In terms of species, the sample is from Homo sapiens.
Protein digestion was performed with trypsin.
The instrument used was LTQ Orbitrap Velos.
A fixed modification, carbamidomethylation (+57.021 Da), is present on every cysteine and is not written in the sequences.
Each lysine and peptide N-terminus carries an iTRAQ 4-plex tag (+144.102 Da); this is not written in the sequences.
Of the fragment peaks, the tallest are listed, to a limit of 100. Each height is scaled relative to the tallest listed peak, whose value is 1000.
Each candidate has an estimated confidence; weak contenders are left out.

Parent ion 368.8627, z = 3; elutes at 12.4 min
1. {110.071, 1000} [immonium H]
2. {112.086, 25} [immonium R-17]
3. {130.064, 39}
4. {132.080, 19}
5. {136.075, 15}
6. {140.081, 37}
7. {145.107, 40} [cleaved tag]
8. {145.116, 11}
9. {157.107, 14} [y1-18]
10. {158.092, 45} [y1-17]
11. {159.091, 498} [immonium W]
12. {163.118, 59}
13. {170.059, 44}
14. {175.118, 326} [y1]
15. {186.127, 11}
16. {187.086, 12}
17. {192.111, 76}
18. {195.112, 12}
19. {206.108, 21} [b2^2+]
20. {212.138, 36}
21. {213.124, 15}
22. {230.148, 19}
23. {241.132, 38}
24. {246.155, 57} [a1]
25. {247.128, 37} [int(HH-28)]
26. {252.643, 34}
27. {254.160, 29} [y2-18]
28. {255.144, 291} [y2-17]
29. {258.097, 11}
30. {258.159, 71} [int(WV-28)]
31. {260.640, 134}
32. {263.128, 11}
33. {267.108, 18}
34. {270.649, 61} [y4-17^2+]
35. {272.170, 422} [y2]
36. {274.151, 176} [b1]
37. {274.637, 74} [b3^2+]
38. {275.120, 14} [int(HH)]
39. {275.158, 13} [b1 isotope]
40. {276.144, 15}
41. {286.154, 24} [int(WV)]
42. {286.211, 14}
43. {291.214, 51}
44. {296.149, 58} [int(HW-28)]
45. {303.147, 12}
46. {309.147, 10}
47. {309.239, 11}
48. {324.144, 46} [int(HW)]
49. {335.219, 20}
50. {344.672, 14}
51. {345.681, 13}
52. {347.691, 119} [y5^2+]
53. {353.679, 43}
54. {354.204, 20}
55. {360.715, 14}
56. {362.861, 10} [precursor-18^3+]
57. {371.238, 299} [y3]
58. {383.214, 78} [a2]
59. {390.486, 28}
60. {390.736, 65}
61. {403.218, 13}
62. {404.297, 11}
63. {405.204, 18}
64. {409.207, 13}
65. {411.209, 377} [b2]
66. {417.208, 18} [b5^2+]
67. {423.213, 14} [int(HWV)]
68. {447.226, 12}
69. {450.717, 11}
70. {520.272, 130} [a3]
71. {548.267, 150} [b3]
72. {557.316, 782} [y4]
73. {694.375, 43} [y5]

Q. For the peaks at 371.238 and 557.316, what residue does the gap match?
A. A difference of 186.078 is observed; it matches tryptophan (W), residue mass 186.079.

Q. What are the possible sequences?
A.
1) EHHWVPR	0.99

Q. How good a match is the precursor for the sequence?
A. The theoretical value, m/z 368.8655, yields a relative error of -7.6 ppm.

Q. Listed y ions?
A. y1, y2, y3, y4 and y5.

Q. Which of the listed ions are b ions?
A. b1, b2, b3 and b5.

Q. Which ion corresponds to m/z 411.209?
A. m/z 411.209 is due to b2, that is, the first 2 residues (EH), charge 1+.